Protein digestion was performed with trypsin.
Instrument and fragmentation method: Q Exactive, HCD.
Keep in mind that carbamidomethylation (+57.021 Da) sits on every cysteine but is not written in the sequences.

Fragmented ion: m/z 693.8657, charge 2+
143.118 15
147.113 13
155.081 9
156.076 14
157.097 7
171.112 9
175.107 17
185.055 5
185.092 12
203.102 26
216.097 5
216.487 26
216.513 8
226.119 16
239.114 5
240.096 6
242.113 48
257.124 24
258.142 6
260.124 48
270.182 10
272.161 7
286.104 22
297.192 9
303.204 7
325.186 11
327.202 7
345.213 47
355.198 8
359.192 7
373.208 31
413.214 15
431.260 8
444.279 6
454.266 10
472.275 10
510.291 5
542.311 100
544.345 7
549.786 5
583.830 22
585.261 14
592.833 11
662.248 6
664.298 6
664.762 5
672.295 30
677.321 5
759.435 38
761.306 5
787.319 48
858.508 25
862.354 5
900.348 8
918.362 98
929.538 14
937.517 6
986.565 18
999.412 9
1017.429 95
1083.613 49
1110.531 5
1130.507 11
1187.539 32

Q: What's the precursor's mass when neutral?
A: M = (m/z − 1.00728) × 2 = 1385.717 Da.

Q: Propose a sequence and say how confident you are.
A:
* DSTPGAVSQIQGVK (confident, 99%)

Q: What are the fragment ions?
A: y1 (147.113); y3 (303.204); y4 (431.260); y5 (544.345); y7 (759.435); y8 (858.508); y9 (929.538); y10 (986.565); y11 (1083.613); y11^2+ (542.311); y12^2+ (592.833); y12-18^2+ (583.830); b2-18 (185.055); b3-18 (286.104); internal-PGA (226.119); internal-PGAV (325.186)

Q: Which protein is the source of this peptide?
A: Anion exchange protein (SLC4A1, Q9XSW5), residues 762 to 775.

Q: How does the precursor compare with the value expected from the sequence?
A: The theoretical value, m/z 693.8648, yields a relative error of +1.3 ppm.